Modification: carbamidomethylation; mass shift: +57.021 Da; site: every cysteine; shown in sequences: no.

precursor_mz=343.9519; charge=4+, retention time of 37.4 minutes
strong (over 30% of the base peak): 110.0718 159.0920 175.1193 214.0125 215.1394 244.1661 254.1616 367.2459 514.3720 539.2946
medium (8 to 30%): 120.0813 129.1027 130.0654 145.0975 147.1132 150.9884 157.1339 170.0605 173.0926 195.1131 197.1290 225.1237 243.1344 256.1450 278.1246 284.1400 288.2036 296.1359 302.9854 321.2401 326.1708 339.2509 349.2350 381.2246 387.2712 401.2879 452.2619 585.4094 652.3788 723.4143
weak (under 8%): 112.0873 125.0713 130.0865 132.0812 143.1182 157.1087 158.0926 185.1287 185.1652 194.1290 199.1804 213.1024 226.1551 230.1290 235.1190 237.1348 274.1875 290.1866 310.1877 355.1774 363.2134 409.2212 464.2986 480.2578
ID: RPLPWALSAHPK
Probability: 90%
Also possible: RPLPWAISAHPK - 5%
Modifications: none; Share of listed intensity explained: 56%; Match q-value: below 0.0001; Neutral mass: 1371.778 Da
Marked peaks (best match): {"y1": 147.1132, "y2": 244.1661, "y3": 381.2246, "y4": 452.2619, "y5": 539.2946, "y6": 652.3788, "y7": 723.4143, "b2": 254.1616, "b3": 367.2459, "b4": 464.2986, "y1-H2O": 129.1027, "y1-NH3": 130.0865, "y2-H2O": 226.1551, "y3-H2O": 363.2134, "b2-NH3": 237.1348, "b3-H2O": 349.2350, "b3-H2O²⁺": 175.1193, "a3": 339.2509, "int AL-CO": 157.1339, "int AL": 185.1287, "int HP": 235.1190, "int PW-CO": 256.1450, "int SAH-H2O": 278.1246, "int PW": 284.1400, "int SAH": 296.1359, "int PWA": 355.1774, "int LSAH": 409.2212, "imm H": 110.0718, "imm R-NH3": 112.0873, "imm W": 159.0920}

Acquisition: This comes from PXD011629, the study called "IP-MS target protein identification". The sample: material: SDS-PAGE gel band of immunoprecipitate; treatment: immunoprecipitation with monoclonal antibody; extract: antibody pull-down, in-gel digest. The digesting enzyme was trypsin. Fragmented using HCD.